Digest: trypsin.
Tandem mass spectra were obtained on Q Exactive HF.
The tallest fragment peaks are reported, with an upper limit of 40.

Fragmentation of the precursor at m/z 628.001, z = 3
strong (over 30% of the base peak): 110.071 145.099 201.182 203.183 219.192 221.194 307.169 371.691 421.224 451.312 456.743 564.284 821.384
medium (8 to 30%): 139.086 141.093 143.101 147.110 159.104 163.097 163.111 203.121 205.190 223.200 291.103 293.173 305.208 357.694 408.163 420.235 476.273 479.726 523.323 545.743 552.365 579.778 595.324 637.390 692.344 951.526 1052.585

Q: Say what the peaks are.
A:
110.071  H immonium
307.169  b3^2+
371.691  b4^2+
420.235  y5^2+
421.224  b5^2+
451.312  y1
456.743  b6^2+
476.273  b2
552.365  y2
579.778  b8^2+
595.324  b3-H2O

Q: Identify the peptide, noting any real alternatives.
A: {"[+304.2054]-GNHEVAMN[+0.9840]ATTK[+304.2054]": 0.90}